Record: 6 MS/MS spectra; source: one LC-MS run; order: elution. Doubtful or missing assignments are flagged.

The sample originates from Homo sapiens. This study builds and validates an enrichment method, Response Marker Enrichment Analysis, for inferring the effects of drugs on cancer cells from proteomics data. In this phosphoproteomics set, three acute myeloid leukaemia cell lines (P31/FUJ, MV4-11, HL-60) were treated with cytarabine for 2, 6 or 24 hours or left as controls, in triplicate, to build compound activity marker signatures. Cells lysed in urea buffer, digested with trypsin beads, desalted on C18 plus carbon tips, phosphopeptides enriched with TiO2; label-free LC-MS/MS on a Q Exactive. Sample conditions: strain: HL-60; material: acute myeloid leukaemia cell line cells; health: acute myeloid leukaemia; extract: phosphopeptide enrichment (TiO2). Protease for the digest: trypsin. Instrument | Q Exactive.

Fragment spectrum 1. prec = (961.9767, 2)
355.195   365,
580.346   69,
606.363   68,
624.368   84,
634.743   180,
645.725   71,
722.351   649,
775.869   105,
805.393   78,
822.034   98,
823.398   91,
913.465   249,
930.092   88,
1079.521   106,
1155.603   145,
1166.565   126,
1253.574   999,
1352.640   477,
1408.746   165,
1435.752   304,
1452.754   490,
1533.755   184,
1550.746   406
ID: AVTTPTVSSGQATPTS[Phospho]PIK (80%); alternatively AVTTPTVSSGQATPT[Phospho]SPIK (10%)
Identified fragments under the best match:
355.195   365 <b4-H2O>,
580.346   69 <?>,
606.363   68 <?>,
624.368   84 <y6-H3PO4>,
634.743   180 <?>,
645.725   71 <?>,
722.351   649 <y6>,
775.869   105 <y15(2+)>,
805.393   78 <y7-H2O>,
822.034   98 <?>,
823.398   91 <y7>,
913.465   249 <?>,
930.092   88 <?>,
1079.521   106 <y10>,
1155.603   145 <y12-H3PO4>,
1166.565   126 <y11>,
1253.574   999 <y12>,
1352.640   477 <y13>,
1408.746   165 <?>,
1435.752   304 <?>,
1452.754   490 <y15-H3PO4>,
1533.755   184 <?>,
1550.746   406 <y15>

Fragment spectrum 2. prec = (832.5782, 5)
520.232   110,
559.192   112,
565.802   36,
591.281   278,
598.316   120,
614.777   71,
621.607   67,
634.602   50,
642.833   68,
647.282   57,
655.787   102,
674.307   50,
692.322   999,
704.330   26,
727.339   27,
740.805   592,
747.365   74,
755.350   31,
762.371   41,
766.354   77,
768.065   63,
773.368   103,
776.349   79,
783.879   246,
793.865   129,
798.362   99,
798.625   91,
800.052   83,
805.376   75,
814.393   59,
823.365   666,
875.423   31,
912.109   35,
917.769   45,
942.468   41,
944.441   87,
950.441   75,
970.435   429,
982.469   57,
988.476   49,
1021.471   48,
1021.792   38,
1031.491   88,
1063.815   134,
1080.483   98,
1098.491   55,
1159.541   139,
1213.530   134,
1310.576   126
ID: KPSGLN[Deamidated]GEASKSQEMVHLVNKES[Phospho]SETPDQFMTADETR (80%); alternatively something else (20%)
Identified fragments:
520.232   110 <y4>,
559.192   112 <?>,
565.802   36 <?>,
591.281   278 <y5>,
598.316   120 <b6>,
614.777   71 <?>,
621.607   67 <?>,
634.602   50 <?>,
642.833   68 <?>,
647.282   57 <y11-NH3(2+)>,
655.787   102 <y11(2+)>,
674.307   50 <y6-H2O>,
692.322   999 <y6>,
704.330   26 <?>,
727.339   27 <?>,
740.805   592 <?>,
747.365   74 <?>,
755.350   31 <?>,
762.371   41 <?>,
766.354   77 <?>,
768.065   63 <?>,
773.368   103 <b15(2+)>,
776.349   79 <?>,
783.879   246 <?>,
793.865   129 <?>,
798.362   99 <?>,
798.625   91 <?>,
800.052   83 <?>,
805.376   75 <?>,
814.393   59 <b16-NH3(2+)>,
823.365   666 <y7>,
875.423   31 <?>,
912.109   35 <?>,
917.769   45 <?>,
942.468   41 <b10>,
944.441   87 <?>,
950.441   75 <b26(3+)>,
970.435   429 <y8>,
982.469   57 <?>,
988.476   49 <?>,
1021.471   48 <?>,
1021.792   38 <?>,
1031.491   88 <?>,
1063.815   134 <b29(3+)>,
1080.483   98 <y9-H2O>,
1098.491   55 <y9>,
1159.541   139 <?>,
1213.530   134 <y10>,
1310.576   126 <y11>

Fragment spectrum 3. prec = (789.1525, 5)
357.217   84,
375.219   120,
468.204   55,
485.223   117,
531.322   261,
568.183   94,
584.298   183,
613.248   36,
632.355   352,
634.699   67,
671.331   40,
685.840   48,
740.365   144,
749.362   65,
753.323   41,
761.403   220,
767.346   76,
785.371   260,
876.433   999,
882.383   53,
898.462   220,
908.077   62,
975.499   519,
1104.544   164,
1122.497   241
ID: VQGEAVSNIQENTQTPTVQEES[Phospho]EEEEVDETGVEVK isolated at M+1 (35%); alternatively VQGEAVSNIQENTQT[Phospho]PTVQEESEEEEVDETGVEVK isolated at M+1 (25%); alternatively VQGEAVSNIQENTQTPT[Phospho]VQEESEEEEVDETGVEVK isolated at M+1 (20%); alternatively something else (20%)
Identified fragments under the best match:
357.217   84 <y3-H2O>,
375.219   120 <y3>,
468.204   55 <b5-NH3>,
485.223   117 <?>,
531.322   261 <y5>,
568.183   94 <?>,
584.298   183 <b6>,
613.248   36 <?>,
632.355   352 <y6>,
634.699   67 <?>,
671.331   40 <b7>,
685.840   48 <?>,
740.365   144 <?>,
749.362   65 <?>,
753.323   41 <?>,
761.403   220 <y7>,
767.346   76 <?>,
785.371   260 <b8>,
876.433   999 <y8>,
882.383   53 <?>,
898.462   220 <b9>,
908.077   62 <?>,
975.499   519 <y9>,
1104.544   164 <y10>,
1122.497   241 <y20-H3PO4(2+)>

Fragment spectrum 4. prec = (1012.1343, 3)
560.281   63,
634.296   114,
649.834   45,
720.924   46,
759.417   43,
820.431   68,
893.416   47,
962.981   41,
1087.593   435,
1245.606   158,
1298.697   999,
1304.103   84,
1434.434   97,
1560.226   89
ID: C[Carbamidomethyl]VPAPGAGASGGTS[Phospho]PSATQPNPAVFIFEHK isolated at M+2 (30%); alternatively C[Carbamidomethyl]VPAPGAGASGGTSPS[Phospho]ATQPNPAVFIFEHK isolated at M+2 (10%); alternatively C[Carbamidomethyl]VPAPGAGAS[Phospho]GGTSPSATQPNPAVFIFEHK isolated at M+2 (5%); alternatively C[Carbamidomethyl]VPAPGAGASGGT[Phospho]SPSATQPNPAVFIFEHK isolated at M+2 (5%); alternatively something else (50%)
Identified fragments under the best match:
560.281   63 <y4>,
634.296   114 <?>,
649.834   45 <?>,
720.924   46 <?>,
759.417   43 <?>,
820.431   68 <y6>,
893.416   47 <?>,
962.981   41 <?>,
1087.593   435 <y9>,
1245.606   158 <?>,
1298.697   999 <y11>,
1304.103   84 <?>,
1434.434   97 <?>,
1560.226   89 <?>

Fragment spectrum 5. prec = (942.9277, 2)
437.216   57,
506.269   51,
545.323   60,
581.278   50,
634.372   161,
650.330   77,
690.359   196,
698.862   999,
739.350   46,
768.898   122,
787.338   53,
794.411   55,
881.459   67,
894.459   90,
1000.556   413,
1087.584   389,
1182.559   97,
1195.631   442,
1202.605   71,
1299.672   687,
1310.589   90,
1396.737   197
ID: SYGT[Phospho]PPDSPGNLLSFPR (65%); alternatively S[Phospho]YGTPPDSPGNLLSFPR (15%); alternatively SY[Phospho]GTPPDSPGNLLSFPR (10%)
Identified fragments under the best match:
437.216   57 <?>,
506.269   51 <y4>,
545.323   60 <?>,
581.278   50 <?>,
634.372   161 <?>,
650.330   77 <y12(2+)>,
690.359   196 <y13-NH3(2+)>,
698.862   999 <y13(2+)>,
739.350   46 <?>,
768.898   122 <y15-H3PO4(2+)>,
787.338   53 <b8-H3PO4>,
794.411   55 <?>,
881.459   67 <?>,
894.459   90 <?>,
1000.556   413 <y9>,
1087.584   389 <y10>,
1182.559   97 <?>,
1195.631   442 <?>,
1202.605   71 <y11>,
1299.672   687 <y12>,
1310.589   90 <?>,
1396.737   197 <y13>

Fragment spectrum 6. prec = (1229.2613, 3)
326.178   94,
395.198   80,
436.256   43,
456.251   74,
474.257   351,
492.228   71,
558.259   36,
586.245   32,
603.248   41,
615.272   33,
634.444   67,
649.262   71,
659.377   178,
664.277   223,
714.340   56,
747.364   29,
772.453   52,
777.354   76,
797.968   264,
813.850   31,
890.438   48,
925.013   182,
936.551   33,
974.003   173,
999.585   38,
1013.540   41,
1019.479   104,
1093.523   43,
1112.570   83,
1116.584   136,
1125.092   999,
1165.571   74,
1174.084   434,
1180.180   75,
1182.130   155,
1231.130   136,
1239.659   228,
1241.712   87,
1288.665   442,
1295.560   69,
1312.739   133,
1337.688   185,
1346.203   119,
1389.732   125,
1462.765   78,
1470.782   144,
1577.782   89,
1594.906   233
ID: VGS[Phospho]PLDYSLVDLPSTN[Deamidated]GQS[Phospho]PGKAIENLIGKPTEK (90%)
Modifications: phosphorylation on S3, deamidation on N16 and phosphorylation on S19
Identified fragments:
326.178   94 <?>,
395.198   80 <?>,
436.256   43 <b5-H3PO4>,
456.251   74 <y4-H2O>,
474.257   351 <y4>,
492.228   71 <?>,
558.259   36 <?>,
586.245   32 <int(PSTN[Deamidated]GQ)>,
603.248   41 <?>,
615.272   33 <?>,
634.444   67 <?>,
649.262   71 <b6>,
659.377   178 <y6>,
664.277   223 <?>,
714.340   56 <b7-H3PO4>,
747.364   29 <?>,
772.453   52 <y7>,
777.354   76 <?>,
797.968   264 <y15(2+)>,
813.850   31 <?>,
890.438   48 <?>,
925.013   182 <y18-H3PO4(2+)>,
936.551   33 <?>,
974.003   173 <y18(2+)>,
999.585   38 <y9>,
1013.540   41 <b10-H3PO4>,
1019.479   104 <?>,
1093.523   43 <?>,
1112.570   83 <?>,
1116.584   136 <?>,
1125.092   999 <y22-H3PO4(2+)>,
1165.571   74 <y22-NH3(2+)>,
1174.084   434 <y22(2+)>,
1180.180   75 <?>,
1182.130   155 <?>,
1231.130   136 <?>,
1239.659   228 <?>,
1241.712   87 <y11>,
1288.665   442 <y25-H3PO4(2+)>,
1295.560   69 <?>,
1312.739   133 <y12>,
1337.688   185 <y25(2+)>,
1346.203   119 <?>,
1389.732   125 <?>,
1462.765   78 <?>,
1470.782   144 <?>,
1577.782   89 <?>,
1594.906   233 <y15>